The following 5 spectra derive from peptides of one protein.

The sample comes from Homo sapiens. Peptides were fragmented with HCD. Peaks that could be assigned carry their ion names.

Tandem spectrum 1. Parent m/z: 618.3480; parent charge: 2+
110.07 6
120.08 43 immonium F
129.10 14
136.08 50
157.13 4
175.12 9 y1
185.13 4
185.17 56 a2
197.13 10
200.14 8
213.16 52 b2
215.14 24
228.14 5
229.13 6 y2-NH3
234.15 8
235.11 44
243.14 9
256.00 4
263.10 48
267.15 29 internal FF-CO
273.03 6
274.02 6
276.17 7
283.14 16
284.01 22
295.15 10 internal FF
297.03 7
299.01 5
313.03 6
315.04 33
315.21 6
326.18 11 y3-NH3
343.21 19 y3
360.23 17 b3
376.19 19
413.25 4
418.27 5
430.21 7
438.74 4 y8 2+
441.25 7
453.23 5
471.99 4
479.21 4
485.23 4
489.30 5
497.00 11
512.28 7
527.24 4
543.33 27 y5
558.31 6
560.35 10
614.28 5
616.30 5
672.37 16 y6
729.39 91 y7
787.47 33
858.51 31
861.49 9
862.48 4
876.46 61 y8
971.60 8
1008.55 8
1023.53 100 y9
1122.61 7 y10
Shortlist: {"IVFFGESLPAR": "99%"}

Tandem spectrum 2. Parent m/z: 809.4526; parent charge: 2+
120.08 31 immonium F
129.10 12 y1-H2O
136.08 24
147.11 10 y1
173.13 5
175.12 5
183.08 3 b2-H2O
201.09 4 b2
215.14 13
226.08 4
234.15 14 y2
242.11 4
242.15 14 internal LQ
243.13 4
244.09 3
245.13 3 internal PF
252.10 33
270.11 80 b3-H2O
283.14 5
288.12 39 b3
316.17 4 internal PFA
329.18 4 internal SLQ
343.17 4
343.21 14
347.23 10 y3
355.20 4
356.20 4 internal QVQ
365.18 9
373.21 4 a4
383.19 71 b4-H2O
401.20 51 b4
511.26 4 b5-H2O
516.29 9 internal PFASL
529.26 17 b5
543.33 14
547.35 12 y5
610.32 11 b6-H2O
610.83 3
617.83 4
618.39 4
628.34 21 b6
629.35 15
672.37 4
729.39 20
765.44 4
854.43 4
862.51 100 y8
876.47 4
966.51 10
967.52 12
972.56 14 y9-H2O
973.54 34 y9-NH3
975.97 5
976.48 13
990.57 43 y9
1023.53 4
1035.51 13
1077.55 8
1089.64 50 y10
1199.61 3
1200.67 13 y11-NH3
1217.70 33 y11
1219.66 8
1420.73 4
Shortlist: {"(+42.01)-GTSLQVQPFASLISK": "99%"}

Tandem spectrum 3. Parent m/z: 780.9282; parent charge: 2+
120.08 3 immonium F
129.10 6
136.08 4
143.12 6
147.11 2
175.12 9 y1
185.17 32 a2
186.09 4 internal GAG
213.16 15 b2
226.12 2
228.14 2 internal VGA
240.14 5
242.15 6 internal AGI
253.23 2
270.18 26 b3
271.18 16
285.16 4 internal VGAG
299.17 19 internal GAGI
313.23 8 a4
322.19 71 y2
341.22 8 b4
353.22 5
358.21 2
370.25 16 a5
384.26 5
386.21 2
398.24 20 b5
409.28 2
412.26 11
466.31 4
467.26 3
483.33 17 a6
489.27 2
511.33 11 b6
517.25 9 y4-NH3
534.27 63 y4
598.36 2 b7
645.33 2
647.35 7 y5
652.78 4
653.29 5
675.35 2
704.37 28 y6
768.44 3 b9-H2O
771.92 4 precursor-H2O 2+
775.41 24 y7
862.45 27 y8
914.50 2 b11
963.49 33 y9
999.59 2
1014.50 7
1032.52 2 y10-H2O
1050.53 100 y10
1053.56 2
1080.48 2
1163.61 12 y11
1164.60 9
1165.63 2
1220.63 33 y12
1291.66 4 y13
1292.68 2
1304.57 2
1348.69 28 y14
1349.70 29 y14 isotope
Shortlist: {"LVGAGISTSAGIPDFR": "99%"}

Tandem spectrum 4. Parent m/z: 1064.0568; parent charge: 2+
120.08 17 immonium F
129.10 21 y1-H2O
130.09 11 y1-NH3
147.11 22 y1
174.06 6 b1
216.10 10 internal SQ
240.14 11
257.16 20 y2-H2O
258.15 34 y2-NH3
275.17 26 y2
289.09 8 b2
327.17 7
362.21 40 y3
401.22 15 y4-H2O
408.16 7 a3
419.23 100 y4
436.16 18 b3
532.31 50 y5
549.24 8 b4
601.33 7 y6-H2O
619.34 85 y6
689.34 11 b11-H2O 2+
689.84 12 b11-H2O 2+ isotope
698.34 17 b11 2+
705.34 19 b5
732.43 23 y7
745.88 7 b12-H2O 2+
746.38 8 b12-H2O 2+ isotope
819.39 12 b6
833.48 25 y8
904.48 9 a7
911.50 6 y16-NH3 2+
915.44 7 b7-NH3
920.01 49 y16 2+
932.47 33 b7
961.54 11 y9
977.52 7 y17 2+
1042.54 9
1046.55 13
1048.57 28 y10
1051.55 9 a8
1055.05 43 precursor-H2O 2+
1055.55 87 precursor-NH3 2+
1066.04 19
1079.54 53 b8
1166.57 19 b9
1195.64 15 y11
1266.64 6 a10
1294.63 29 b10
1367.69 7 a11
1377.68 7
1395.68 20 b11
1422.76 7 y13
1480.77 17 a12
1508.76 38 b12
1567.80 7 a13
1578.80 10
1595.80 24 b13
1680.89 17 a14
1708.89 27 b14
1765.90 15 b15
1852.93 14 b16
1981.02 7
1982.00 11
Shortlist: {"(+42.01)-MDFLRNLFSQTLSLGSQK": "99%"}

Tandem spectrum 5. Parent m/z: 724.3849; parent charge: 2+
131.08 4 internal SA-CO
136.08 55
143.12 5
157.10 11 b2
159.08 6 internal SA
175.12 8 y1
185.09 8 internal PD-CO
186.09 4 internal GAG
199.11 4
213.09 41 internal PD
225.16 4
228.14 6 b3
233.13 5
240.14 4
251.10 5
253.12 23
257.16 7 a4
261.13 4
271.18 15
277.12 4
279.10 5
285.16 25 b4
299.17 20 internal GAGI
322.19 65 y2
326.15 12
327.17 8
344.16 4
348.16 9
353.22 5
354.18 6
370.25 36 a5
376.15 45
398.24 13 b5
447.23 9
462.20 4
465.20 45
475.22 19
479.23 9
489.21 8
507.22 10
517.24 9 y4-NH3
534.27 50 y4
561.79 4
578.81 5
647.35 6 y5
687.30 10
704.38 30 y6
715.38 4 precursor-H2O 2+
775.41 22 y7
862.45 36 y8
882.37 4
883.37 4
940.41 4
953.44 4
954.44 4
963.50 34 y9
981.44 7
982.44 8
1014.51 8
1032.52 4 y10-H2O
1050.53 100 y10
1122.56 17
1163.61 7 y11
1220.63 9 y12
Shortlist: {"VGAGISTSAGIPDFR": "99%"}

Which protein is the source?
NAD-dependent protein deacetylase sirtuin-2 (SIRT2, Q8IXJ6).

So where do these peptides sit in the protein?
MDFLRNLFSQTLSLGSQK (38-55), LVGAGISTSAGIPDFR (82-97), VGAGISTSAGIPDFR (83-97), IVFFGESLPAR (232-242), GTSLQVQPFASLISK (261-275).

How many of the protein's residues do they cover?
60 of its 389 residues (15%).